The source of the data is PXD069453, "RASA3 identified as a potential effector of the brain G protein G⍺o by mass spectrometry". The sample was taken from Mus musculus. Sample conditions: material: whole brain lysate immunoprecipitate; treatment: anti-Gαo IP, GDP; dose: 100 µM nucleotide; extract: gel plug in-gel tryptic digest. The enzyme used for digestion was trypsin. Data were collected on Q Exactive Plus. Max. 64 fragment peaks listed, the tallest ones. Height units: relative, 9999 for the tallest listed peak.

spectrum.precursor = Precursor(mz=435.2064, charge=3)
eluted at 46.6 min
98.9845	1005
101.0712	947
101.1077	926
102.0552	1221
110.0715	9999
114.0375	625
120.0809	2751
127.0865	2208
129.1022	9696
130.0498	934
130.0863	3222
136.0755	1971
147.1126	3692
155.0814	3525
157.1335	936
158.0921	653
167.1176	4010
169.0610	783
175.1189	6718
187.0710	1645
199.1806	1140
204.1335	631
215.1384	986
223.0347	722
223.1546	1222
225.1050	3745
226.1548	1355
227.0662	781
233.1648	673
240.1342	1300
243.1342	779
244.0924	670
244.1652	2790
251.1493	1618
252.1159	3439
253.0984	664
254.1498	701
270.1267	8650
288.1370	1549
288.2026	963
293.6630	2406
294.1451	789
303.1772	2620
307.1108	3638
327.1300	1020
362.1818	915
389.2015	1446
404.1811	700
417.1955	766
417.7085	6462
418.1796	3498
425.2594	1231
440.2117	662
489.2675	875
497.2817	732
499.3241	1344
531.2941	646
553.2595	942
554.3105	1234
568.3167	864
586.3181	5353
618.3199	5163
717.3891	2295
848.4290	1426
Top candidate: HLEFSHDQYK (0.90)
Molecular formula: C59H82N16O18
Calculated monoisotopic mass: 1302.5993 Da
Intensity explained: 28%
Backbone bonds with an ion: 3 of 9
From protein: N-acetylneuraminate-9-phosphate synthase (Nans, Q99J77)
Neutral mass: 1302.597 Da
Ion assignments: 101.07: imm. Q; 101.11: imm. K; 102.06: imm. E; 110.07: imm. H; 120.08: imm. F; 129.10: y1-H2O+; 130.09: y1-NH3+; 136.08: imm. Y; 147.11: y1+; 223.15: a2+; 251.15: b2+; 362.18: b3-H2O+; 553.26: y4+